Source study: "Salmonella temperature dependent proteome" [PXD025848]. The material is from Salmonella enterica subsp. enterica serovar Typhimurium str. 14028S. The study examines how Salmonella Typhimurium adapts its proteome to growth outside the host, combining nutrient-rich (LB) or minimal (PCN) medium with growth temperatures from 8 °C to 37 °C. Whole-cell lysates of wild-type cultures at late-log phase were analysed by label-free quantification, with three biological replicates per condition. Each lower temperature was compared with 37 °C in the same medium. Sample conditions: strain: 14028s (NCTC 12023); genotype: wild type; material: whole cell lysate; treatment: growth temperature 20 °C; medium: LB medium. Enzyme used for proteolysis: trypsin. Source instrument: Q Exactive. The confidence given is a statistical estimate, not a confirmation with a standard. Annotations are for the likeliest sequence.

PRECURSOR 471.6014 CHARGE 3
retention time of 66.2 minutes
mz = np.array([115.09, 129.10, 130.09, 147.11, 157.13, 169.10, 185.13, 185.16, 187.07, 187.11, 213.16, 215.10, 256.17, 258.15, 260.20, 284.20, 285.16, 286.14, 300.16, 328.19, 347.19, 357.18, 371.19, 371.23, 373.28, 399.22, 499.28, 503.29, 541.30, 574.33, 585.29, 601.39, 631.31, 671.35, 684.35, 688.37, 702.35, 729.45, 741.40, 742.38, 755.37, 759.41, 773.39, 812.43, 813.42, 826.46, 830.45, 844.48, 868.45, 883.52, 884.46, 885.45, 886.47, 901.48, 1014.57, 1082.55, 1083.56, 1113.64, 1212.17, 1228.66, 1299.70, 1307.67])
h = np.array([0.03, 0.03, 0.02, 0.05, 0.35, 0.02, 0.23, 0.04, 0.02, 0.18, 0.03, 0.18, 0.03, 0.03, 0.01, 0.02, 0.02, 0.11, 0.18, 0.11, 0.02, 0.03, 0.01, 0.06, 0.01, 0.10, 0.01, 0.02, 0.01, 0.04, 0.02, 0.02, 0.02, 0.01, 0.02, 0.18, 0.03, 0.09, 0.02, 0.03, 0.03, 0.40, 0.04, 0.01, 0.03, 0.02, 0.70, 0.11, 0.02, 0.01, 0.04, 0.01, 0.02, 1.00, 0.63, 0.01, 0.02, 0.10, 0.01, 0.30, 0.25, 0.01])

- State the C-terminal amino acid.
  That is lysine (K).

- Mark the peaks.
  129.10 = y1-H2O, 130.09 = y1-NH3, 147.11 = y1, 157.13 = a2, 185.13 = b2, 185.16 = int(VL-CO), 187.07 = int(AD), 187.11 = int(DV-CO), 213.16 = int(VL), 215.10 = int(DV), 256.17 = int(LAA), 258.15 = y2-H2O, 284.20 = int(VLA), 286.14 = int(ADV), 300.16 = b3, 328.19 = int(DVL), 347.19 = y3, 371.23 = a4, 399.22 = b4, 499.28 = y10-NH3^2+, 503.29 = y4, 574.33 = y5, 671.35 = y6-NH3, 688.37 = y6, 741.40 = y7-H2O, 742.38 = y7-NH3, 759.41 = y7, 812.43 = y8-H2O, 813.42 = y8-NH3, 830.45 = y8, 884.46 = y9-NH3, 901.48 = y9, 1014.57 = y10, 1113.64 = y11, 1228.66 = y12, 1299.70 = y13

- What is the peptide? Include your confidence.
  LADVLAAANARAEK [0.99]

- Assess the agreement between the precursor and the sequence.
  Calc. m/z 471.6001, error +2.9 ppm.

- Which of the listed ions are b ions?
  b2, b3 and b4.